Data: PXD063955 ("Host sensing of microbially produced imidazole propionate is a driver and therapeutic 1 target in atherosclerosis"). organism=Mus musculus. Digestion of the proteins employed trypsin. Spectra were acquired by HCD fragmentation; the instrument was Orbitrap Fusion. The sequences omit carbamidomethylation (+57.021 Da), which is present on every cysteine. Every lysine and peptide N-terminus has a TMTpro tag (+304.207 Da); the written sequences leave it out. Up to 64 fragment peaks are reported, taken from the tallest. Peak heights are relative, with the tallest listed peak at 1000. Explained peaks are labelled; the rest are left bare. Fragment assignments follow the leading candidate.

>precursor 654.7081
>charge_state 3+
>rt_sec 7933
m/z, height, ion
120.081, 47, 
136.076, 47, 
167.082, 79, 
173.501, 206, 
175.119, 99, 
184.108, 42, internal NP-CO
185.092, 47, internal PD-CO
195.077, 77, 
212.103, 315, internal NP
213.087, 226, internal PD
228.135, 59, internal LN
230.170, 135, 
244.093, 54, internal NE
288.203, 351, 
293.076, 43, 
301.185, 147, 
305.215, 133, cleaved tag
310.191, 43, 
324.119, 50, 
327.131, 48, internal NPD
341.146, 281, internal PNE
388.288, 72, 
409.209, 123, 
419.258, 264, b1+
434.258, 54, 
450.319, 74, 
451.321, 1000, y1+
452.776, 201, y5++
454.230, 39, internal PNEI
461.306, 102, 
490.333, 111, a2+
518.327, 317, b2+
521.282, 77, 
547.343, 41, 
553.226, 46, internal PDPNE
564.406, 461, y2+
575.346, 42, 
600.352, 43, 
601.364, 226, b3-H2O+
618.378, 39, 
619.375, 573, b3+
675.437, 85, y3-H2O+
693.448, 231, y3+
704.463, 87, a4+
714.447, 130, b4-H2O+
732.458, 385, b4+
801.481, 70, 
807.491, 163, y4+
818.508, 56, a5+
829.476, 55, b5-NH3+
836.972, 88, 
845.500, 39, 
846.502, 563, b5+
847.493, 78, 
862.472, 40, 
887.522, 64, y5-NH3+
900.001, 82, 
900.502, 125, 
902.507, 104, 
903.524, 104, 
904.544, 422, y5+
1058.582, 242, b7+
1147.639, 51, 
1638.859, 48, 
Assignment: NVTLNPDPNEIK (99%)
Modified residues: only the fixed ones; Calculated mass: 1961.1079 Da; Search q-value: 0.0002; Species: Mus musculus; Precursor neutral mass: 1961.102 Da